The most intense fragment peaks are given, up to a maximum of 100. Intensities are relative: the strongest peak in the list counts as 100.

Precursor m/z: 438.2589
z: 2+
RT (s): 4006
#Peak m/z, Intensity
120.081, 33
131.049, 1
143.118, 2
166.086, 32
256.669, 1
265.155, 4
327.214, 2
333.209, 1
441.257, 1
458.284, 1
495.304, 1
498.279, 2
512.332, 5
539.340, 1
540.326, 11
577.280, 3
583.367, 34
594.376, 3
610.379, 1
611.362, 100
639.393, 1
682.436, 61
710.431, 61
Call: GIRGGVAVF
Confidence: 0.98
Chemical formula: C40H66N12O10
Precursor error: +0.9 ppm
Cleavages seen: 5 of 8
Organism: Homo sapiens
Neutral mass: 874.503 Da
Order not fixed by the main ion series: G1-R3
Fragment assignments: 120.081 = Imm-F, 143.118 = a2, 166.086 = y1, 265.155 = y2, 327.214 = b3, 441.257 = b5, 512.332 = a6, 540.326 = b6, 583.367 = a7, 611.362 = b7, 682.436 = a8, 710.431 = b8

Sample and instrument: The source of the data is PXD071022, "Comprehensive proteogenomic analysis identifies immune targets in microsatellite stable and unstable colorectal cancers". Organism of origin: Homo sapiens. Sample conditions: material: primary tumor tissue (colon); clinical group: colorectal adenocarcinoma; extract: HLA class I peptides (W6/32 immunoprecipitation). Prep note: protease digestion skipped. The instrument used was Orbitrap Ascend.